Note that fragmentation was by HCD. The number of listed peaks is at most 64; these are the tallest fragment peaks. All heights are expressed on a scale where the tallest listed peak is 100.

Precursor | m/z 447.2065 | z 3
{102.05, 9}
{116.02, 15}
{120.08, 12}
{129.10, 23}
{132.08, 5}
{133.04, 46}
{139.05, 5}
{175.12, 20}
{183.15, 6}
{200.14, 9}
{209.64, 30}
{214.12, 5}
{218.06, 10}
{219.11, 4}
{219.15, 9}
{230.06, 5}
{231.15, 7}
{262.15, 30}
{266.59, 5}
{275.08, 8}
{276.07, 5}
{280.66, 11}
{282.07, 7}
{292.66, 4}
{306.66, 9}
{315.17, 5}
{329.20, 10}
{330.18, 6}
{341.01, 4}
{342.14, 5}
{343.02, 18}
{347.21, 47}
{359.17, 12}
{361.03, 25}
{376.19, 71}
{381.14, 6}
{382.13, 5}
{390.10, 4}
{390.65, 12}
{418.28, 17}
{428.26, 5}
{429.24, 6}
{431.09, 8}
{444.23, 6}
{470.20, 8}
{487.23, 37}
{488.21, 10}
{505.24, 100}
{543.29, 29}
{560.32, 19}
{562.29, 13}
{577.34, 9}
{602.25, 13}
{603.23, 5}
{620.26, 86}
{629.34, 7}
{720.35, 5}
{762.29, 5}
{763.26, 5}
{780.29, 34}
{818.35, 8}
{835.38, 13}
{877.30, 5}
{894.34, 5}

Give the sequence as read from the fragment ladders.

Since the precursor at m/z 447.2065 has charge 3+, its neutral mass is 1338.598 Da.

y series, C-terminal end first, starting from the mass of water plus a proton (19.018):
y1 175.12: +156.10 = R
y2 262.15: +87.03 = S
y3 376.19: +114.04 = N
y4 505.24: +129.05 = E
y5 620.26: +115.02 = D
y6 780.29: +160.03 = C(+57.02)
y7 894.34: +114.05 = N
Step from the final y ion to the whole peptide (MH+): 445.26 = a gap that this step does not resolve

From a start of one proton (1.007), the b ions read from the N-terminal end:
b2 200.14: +199.13 = perhaps A + K (order unknown)
b3 347.21: +147.07 = F
b5 560.32: +213.11 = perhaps G + R, or N + V (order unknown)
b6 720.35: +160.03 = C(+57.02)
b7 835.38: +115.03 = D

b 347.21 plus y 894.34 differs from the neutral mass plus two protons by 99.06 = V

Partial sequence: [gap 199.13]FVNC[Carbamidomethyl]DENSR.

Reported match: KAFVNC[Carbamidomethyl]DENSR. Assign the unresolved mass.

199.13: KA, 199.132 by calculation
Peptide mass: 1338.599 Da (calculated).

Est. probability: 0.99
Annotation: 102.05 (imm. E), 120.08 (imm. F), 133.04 (imm. C(cam)), 175.12 (y1+), 200.14 (b2+), 214.12 (internal-VN), 219.11 (internal-AF), 262.15 (y2+), 275.08 (internal-NC[Carbamidomethyl]), 276.07 (internal-C[Carbamidomethyl]D), 280.66 (b5++), 329.20 (b3-H2O+), 330.18 (b3-NH3+), 347.21 (b3+), 359.17 (y3-NH3+), 376.19 (y3+), 382.13 (y6-NH3++), 390.10 (internal-NC[Carbamidomethyl]D), 390.65 (y6++), 428.26 (b4-H2O+), 487.23 (y4-H2O+), 488.21 (y4-NH3+), 505.24 (y4+), 543.29 (b5-NH3+), 560.32 (b5+), 602.25 (y5-H2O+), 603.23 (y5-NH3+), 620.26 (y5+), 720.35 (b6+), 762.29 (y6-H2O+), 763.26 (y6-NH3+), 780.29 (y6+), 818.35 (b7-NH3+), 835.38 (b7+), 894.34 (y7+)